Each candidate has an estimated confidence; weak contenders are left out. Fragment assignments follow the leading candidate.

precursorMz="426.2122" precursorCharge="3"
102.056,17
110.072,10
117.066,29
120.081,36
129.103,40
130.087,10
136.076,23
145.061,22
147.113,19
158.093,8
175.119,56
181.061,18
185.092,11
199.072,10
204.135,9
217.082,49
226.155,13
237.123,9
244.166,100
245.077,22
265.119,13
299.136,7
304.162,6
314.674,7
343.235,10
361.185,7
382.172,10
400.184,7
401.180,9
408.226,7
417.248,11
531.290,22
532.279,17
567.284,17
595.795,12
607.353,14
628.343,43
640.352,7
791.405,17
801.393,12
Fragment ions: y1 at 175.119 | y2 at 304.162 | y3 at 417.248 | y4 at 532.279 | b3 at 401.180 | y1-NH3 at 158.093 | immonium E at 102.056
What it could be:
1. DREVSSADLER	high, 90%
Mods: none
Elemental formula: C50H85N17O22
Explained intensity: 16%
Order not fixed by the main ion series: D1-E3, V4-A7

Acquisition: Digested with trypsin. These are HCD spectra acquired on Q Exactive.